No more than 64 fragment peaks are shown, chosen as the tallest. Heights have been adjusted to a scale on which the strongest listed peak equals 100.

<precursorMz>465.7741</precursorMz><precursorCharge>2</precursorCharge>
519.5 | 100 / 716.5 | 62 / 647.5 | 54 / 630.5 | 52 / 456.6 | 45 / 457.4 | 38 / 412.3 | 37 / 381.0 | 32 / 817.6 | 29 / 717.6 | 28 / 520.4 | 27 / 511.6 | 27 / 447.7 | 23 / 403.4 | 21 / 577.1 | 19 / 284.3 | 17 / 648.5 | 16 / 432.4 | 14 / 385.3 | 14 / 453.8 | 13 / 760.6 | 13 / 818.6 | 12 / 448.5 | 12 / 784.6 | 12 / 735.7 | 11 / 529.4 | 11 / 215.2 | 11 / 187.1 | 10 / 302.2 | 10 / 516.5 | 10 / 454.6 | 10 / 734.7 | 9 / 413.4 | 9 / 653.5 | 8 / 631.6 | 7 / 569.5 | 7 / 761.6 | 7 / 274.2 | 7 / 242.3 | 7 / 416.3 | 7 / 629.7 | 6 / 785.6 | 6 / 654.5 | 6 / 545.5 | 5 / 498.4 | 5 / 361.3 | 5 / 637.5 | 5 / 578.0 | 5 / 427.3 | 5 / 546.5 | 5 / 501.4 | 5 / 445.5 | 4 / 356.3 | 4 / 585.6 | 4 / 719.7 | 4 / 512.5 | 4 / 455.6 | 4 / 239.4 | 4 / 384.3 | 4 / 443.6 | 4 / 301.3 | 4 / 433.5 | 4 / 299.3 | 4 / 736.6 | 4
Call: LGIQPQFK (0.99)
Calculated monoisotopic mass: 929.5335 Da | Mass error: +0.2 ppm | Neutral mass: 929.534 Da | Residues the ladder does not order: P5-Q6
Annotated peaks: {"519.5": "y4", "647.5": "y5", "456.6": "precursor-H2O(2+)", "412.3": "b4", "381.0": "y6(2+)", "817.6": "y7", "520.4": "y4+i", "284.3": "b3", "648.5": "y5+i", "760.6": "y6", "818.6": "y7+i", "784.6": "b7", "413.4": "b4+i", "761.6": "y6+i", "785.6": "b7+i", "637.5": "b6"}

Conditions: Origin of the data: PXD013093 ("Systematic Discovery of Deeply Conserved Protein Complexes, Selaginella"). Sample species: Selaginella moellendorffii. Conditions of this sample: run type: fraction series; material: green tissue; extract: native protein extract, size exclusion chromatography; fraction: SEC fraction 20. Proteins were cut into peptides with trypsin. Acquired on Orbitrap Fusion Lumos. Low-resolution MS/MS; allow 0.5 m/z on fragment masses.